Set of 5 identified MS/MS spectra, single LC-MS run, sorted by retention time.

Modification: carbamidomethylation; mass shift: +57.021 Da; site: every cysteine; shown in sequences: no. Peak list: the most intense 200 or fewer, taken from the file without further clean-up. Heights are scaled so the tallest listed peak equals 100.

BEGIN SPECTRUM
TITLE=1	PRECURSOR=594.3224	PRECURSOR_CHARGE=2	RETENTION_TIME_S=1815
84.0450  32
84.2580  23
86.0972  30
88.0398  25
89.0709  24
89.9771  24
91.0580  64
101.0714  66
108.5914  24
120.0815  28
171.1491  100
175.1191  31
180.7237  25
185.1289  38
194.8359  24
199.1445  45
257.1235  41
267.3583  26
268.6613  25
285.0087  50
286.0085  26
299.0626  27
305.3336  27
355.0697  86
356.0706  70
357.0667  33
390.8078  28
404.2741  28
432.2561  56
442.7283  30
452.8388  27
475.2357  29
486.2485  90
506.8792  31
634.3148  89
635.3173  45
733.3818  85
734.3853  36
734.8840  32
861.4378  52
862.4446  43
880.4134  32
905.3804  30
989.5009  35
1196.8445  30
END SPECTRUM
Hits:
- VVQQVSDAVSR 99%
Matched peaks:
175.1191,y1
432.2561,y4
634.3148,y6
733.3818,y7
861.4378,y8
989.5009,y9
199.1445,b2
486.2485,y9-H2O++
171.1491,a2
84.0450,imm. Q-NH3
88.0398,imm. D
101.0714,imm. Q
635.3173,y6 isotope
734.3853,y7 isotope
862.4446,y8 isotope

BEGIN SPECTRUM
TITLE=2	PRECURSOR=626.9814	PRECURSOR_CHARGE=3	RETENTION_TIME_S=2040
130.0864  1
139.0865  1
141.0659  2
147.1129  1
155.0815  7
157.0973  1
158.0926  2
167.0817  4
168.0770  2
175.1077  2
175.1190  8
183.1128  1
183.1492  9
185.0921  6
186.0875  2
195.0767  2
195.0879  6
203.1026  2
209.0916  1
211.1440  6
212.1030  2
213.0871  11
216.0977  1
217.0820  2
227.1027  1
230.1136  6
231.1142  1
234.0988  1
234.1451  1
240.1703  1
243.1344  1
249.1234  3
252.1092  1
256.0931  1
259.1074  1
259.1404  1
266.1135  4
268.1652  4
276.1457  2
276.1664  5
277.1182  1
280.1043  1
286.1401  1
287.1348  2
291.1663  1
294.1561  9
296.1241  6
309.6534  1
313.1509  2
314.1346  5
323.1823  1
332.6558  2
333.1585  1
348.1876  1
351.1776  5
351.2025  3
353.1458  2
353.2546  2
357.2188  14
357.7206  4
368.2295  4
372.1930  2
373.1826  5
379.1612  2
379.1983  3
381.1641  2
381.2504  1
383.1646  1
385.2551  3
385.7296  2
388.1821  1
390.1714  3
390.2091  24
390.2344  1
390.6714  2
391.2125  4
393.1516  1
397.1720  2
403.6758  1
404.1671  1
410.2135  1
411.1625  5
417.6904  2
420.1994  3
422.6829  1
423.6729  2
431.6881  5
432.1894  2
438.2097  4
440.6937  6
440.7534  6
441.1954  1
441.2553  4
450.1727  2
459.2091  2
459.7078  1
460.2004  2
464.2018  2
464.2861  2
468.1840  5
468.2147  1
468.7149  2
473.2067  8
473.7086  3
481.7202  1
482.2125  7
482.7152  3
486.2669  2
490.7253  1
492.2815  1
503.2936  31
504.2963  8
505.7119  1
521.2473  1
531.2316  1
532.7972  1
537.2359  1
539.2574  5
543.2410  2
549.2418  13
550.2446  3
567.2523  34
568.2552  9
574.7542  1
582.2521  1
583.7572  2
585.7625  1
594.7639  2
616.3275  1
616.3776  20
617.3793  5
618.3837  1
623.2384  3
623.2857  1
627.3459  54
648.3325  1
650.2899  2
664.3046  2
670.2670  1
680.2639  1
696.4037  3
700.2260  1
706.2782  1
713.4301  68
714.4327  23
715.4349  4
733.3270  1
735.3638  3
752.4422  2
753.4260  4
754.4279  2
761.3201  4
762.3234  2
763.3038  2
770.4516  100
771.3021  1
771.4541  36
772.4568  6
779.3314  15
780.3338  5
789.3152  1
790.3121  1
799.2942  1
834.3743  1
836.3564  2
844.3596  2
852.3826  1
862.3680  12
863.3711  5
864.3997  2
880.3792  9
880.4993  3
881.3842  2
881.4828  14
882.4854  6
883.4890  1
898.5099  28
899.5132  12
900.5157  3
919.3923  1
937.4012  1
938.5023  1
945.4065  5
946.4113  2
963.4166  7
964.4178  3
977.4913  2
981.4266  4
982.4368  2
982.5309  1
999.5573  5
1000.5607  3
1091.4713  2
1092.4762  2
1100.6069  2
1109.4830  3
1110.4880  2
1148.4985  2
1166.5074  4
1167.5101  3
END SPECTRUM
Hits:
- VGHGSEPDTTQGPLINTR 99%
Matched peaks:
175.1190,y1
276.1664,y2
390.2091,y3
503.2936,y4
616.3776,y5
713.4301,y6
357.2188,y6++
770.4516,y7
385.7296,y7++
898.5099,y8
999.5573,y9
1100.6069,y10
157.0973,b2
294.1561,b3
351.1776,b4
438.2097,b5
567.2523,b6
664.3046,b7
332.6558,b7++
779.3314,b8
390.1714,b8++
880.3792,b9
440.6937,b9++
981.4266,b10
1109.4830,b11
1166.5074,b12
583.7572,b12++
158.0926,y1-NH3
259.1404,y2-NH3
373.1826,y3-NH3
486.2669,y4-NH3
696.4037,y6-NH3
752.4422,y7-H2O
753.4260,y7-NH3
880.4993,y8-H2O
881.4828,y8-NH3
440.7534,y8-H2O++
982.5309,y9-NH3
648.3325,y12-NH3++
139.0865,b2-H2O
276.1457,b3-H2O
420.1994,b5-H2O
549.2418,b6-H2O
761.3201,b8-H2O
381.1641,b8-H2O++
862.3680,b9-H2O
431.6881,b9-H2O++
963.4166,b10-H2O
482.2125,b10-H2O++
1091.4713,b11-H2O
1148.4985,b12-H2O
574.7542,b12-H2O++
323.1823,a4
410.2135,a5
539.2574,a6
852.3826,a9
155.0815,internal-GP
175.1077,internal-TT-CO
183.1492,internal-PL-CO
185.0921,internal-PD-CO
186.0875,internal-QG
195.0879,internal-GH
203.1026,internal-TT
209.0916,internal-EP-H2O
211.1440,internal-PL
212.1030,internal-TQ-H2O
213.0871,internal-PD
216.0977,internal-NT
217.0820,internal-SE
227.1027,internal-EP
230.1136,internal-TQ
252.1092,internal-GHG
268.1652,internal-GPL
287.1348,internal-TQG
296.1241,internal-SEP-H2O
314.1346,internal-SEP
381.2504,internal-GPLI
388.1821,internal-TTQG
411.1625,internal-HGSE
543.2410,internal-PDTTQ
231.1142,internal-TQ isotope
333.1585,b7++ isotope
357.7206,y6++ isotope
390.6714,b8++ isotope
391.2125,y3 isotope
432.1894,b9-H2O++ isotope
441.1954,b9++ isotope
441.2553,y8-H2O++ isotope
482.7152,b10-H2O++ isotope
504.2963,y4 isotope
550.2446,b6-H2O isotope
568.2552,b6 isotope
617.3793,y5 isotope
618.3837,y5 2nd isotope
714.4327,y6 isotope
715.4349,y6 2nd isotope
754.4279,y7-NH3 isotope
762.3234,b8-H2O isotope
771.4541,y7 isotope
772.4568,y7 2nd isotope
780.3338,b8 isotope
863.3711,b9-H2O isotope
881.3842,b9 isotope
882.4854,y8-NH3 isotope
883.4890,y8-NH3 2nd isotope
899.5132,y8 isotope
900.5157,y8 2nd isotope
964.4178,b10-H2O isotope
982.4368,b10 isotope
1000.5607,y9 isotope
1092.4762,b11-H2O isotope
1110.4880,b11 isotope
1167.5101,b12 isotope

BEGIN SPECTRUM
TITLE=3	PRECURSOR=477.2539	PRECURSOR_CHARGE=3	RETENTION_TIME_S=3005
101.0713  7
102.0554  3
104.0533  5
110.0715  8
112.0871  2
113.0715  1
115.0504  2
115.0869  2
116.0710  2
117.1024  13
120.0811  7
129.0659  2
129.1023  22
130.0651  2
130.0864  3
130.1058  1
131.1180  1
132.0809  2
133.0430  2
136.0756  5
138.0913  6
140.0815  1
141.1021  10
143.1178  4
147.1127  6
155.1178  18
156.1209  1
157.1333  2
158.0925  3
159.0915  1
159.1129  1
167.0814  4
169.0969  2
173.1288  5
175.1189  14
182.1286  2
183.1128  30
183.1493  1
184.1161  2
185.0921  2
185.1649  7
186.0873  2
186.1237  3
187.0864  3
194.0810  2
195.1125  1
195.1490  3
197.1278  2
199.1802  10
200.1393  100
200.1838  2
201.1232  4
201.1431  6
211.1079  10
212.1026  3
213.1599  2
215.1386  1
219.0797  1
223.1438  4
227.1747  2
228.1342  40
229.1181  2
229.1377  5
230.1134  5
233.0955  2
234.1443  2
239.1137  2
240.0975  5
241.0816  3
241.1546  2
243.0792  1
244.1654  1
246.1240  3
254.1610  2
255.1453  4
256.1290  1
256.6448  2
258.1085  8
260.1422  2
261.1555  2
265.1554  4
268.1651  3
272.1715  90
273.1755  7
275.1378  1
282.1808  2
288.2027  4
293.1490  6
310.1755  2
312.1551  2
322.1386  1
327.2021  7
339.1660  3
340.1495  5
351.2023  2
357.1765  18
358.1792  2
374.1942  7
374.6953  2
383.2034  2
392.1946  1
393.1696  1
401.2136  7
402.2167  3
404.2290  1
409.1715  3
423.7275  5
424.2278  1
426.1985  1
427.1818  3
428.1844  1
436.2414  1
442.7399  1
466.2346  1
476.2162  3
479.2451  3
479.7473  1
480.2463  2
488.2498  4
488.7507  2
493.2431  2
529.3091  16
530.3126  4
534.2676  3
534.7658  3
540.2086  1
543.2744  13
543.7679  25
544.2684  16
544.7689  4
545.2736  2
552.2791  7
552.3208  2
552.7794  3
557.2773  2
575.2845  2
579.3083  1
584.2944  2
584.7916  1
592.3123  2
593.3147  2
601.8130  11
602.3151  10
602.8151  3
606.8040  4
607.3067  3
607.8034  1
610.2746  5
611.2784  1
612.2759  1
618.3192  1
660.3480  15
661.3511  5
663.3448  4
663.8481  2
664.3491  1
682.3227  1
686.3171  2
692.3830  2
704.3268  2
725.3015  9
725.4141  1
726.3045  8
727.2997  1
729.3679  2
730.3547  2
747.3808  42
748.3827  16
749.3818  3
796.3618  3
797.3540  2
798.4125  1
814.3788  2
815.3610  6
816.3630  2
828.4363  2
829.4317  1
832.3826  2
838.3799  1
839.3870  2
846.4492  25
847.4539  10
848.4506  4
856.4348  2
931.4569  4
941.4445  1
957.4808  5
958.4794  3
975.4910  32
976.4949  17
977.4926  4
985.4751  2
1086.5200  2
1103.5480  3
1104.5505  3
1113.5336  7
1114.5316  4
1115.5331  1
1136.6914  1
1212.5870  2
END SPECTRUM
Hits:
- NLVQEVSMKEPR 99%
Matched peaks:
175.1189,y1
272.1715,y2
401.2136,y3
529.3091,y4
265.1554,y4++
660.3480,y5
747.3808,y6
374.1942,y6++
846.4492,y7
423.7275,y7++
975.4910,y8
488.2498,y8++
1103.5480,y9
552.2791,y9++
601.8130,y10++
228.1342,b2
327.2021,b3
158.0925,y1-NH3
254.1610,y2-H2O
255.1453,y2-NH3
383.2034,y3-H2O
256.6448,y4-NH3++
729.3679,y6-H2O
730.3547,y6-NH3
828.4363,y7-H2O
957.4808,y8-H2O
479.2451,y8-H2O++
1086.5200,y9-NH3
543.2744,y9-H2O++
543.7679,y9-NH3++
211.1079,b2-NH3
310.1755,b3-NH3
200.1393,a2
185.1649,internal-LV-CO
201.1232,internal-EV-CO
213.1599,internal-LV
219.0797,internal-SM
229.1181,internal-EV
230.1134,internal-QE-CO
240.0975,internal-QE-H2O
258.1085,internal-QE
260.1422,internal-MK
339.1660,internal-VQE-H2O
357.1765,internal-VQE
476.2162,internal-SMKE
101.0713,imm. Q
102.0554,imm. E
104.0533,imm. M
112.0871,imm. R-NH3
201.1431,a2 isotope
229.1377,b2 isotope
273.1755,y2 isotope
358.1792,internal-VQE isotope
374.6953,y6++ isotope
402.2167,y3 isotope
424.2278,y7++ isotope
479.7473,y8-H2O++ isotope
488.7507,y8++ isotope
530.3126,y4 isotope
544.2684,y9-NH3++ isotope
544.7689,y9-NH3++ 2nd isotope
545.2736,y9-NH3++ 3rd isotope
552.7794,y9++ isotope
602.3151,y10++ isotope
602.8151,y10++ 2nd isotope
661.3511,y5 isotope
748.3827,y6 isotope
749.3818,y6 2nd isotope
847.4539,y7 isotope
848.4506,y7 2nd isotope
958.4794,y8-H2O isotope
976.4949,y8 isotope
977.4926,y8 2nd isotope
1104.5505,y9 isotope

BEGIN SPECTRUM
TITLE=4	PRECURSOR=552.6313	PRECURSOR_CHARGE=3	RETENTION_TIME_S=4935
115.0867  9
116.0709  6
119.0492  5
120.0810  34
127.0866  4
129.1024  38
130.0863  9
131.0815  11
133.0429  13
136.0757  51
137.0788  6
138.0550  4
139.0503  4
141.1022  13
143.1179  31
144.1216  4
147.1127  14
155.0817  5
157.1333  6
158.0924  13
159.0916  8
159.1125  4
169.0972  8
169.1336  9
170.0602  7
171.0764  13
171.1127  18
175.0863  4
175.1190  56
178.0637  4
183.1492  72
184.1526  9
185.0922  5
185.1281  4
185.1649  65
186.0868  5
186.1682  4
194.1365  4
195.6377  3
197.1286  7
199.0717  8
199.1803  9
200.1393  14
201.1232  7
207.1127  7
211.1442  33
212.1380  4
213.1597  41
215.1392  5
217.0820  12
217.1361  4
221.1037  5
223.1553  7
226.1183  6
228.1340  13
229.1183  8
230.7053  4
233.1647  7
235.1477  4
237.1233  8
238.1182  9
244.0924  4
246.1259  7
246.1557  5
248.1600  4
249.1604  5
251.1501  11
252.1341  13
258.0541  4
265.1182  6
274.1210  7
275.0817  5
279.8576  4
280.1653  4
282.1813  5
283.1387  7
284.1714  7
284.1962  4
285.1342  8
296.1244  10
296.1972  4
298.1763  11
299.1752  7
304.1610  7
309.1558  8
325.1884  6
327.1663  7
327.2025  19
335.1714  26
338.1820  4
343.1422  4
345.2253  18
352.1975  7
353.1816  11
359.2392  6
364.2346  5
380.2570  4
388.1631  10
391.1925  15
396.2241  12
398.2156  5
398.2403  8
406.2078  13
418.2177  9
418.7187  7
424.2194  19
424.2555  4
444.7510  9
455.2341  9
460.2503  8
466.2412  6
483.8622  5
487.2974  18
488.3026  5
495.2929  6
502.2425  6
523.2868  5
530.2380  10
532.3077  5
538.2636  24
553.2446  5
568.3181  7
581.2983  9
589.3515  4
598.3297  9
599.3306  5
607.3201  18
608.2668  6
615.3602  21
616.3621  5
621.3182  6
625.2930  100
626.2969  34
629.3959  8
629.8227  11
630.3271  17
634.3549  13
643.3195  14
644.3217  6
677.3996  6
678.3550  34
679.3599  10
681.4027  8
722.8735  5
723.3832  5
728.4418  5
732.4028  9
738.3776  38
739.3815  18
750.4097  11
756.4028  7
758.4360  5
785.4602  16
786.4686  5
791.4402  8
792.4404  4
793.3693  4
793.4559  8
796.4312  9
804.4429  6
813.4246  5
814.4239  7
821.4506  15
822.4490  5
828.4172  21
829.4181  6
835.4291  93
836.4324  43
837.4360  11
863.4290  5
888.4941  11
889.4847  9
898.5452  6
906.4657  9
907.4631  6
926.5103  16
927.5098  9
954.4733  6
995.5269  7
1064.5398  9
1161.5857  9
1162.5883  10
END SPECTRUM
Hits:
- VLNAPPGTAPISFSER 99%
Matched peaks:
175.1190,y1
304.1610,y2
391.1925,y3
538.2636,y4
625.2930,y5
738.3776,y6
835.4291,y7
418.2177,y7++
906.4657,y8
1064.5398,y10
1161.5857,y11
581.2983,y11++
629.8227,y12++
213.1597,b2
327.2025,b3
398.2403,b4
495.2929,b5
750.4097,b8
821.4506,b9
158.0924,y1-NH3
608.2668,y5-NH3
732.4028,b8-H2O
185.1649,a2
793.4559,a9
252.1341,internal-PPG
280.1653,internal-PIS-H2O
282.1813,internal-API
283.1387,internal-NAP
298.1763,internal-PIS
327.1663,internal-PGTA
353.1816,internal-PPGT
396.2241,internal-LNAP
424.2194,internal-PPGTA
120.0810,imm. F
186.1682,a2 isotope
418.7187,y7++ isotope
626.2969,y5 isotope
739.3815,y6 isotope
822.4490,b9 isotope
836.4324,y7 isotope
837.4360,y7 2nd isotope
907.4631,y8 isotope
1162.5883,y11 isotope

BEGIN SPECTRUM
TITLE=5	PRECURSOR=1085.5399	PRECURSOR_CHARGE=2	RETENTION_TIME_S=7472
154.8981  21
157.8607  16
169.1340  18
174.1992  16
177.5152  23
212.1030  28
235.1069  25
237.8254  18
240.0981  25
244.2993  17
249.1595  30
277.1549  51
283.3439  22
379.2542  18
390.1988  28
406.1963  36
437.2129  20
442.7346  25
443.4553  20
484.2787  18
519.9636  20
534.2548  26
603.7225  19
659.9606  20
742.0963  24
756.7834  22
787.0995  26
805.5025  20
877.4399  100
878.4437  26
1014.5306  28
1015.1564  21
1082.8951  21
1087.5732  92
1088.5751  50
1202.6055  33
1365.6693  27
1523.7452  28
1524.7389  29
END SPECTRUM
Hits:
- YLEQLGTYDPLPNIYNEK 99%
Matched peaks:
390.1988,y3
877.4399,y7
1087.5732,y9
1202.6055,y10
1365.6693,y11
1523.7452,y13
277.1549,b2
406.1963,b3
534.2548,b4
249.1595,a2
212.1030,internal-PN
484.2787,internal-LEQL
878.4437,y7 isotope
1088.5751,y9 isotope
1524.7389,y13 isotope

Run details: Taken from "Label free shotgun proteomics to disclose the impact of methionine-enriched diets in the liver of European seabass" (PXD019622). The sample comes from Dicentrarchus labrax. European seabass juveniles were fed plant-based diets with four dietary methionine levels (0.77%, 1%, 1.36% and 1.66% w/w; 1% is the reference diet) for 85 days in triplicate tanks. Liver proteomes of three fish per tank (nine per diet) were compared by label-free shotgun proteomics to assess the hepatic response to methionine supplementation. Liver protein extracted in urea/thiourea/CHAPS, 2-D cleanup, SP3 preparation, Trypsin/LysC digestion; nanoLC on 50 cm C18 EASY-Spray column coupled to Q Exactive, positive DDA top-10 HCD; TOP3 precursor-intensity label-free quantification. The sample: material: liver; time: 85 days of feeding. The protease used was trypsin. Tandem mass spectra were obtained on Q Exactive.